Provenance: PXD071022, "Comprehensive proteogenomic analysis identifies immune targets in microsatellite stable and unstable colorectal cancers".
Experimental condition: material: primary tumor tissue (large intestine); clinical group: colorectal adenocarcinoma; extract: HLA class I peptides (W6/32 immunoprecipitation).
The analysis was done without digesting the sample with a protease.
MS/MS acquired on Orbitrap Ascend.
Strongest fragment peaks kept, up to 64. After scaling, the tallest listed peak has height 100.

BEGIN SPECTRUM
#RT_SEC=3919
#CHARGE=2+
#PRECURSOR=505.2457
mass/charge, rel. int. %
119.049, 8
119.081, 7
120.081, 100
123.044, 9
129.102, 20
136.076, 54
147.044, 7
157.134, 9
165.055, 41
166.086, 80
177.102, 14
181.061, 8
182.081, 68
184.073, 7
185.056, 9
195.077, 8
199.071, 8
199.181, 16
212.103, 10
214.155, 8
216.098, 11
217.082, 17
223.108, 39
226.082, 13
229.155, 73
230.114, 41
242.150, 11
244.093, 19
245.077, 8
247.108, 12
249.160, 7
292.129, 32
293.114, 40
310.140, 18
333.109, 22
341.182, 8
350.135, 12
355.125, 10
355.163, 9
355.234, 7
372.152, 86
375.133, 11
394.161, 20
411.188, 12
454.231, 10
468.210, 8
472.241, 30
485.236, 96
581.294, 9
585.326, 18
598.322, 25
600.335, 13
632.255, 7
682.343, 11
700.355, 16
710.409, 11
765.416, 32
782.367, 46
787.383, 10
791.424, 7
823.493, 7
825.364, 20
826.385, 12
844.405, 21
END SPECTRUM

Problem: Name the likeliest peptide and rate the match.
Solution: DEKVLDSGF, almost certain

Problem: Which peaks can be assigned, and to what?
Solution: 120.081 imm F; 166.086 y1; 217.082 a2; 223.108 y2; 245.077 b2; 292.129 y3-H2O; 310.140 y3; 355.163 b3-H2O; 454.231 b4-H2O; 472.241 b4; 585.326 b5; 682.343 b6-H2O; 700.355 b6; 765.416 y7; 787.383 b7; 844.405 b8
Likely co-fragmented peptide: NEQLLTQY (2+), giving 182.081 y1; 244.093 b2; 372.152 b3; 411.188 y3; 485.236 b4; 598.322 b5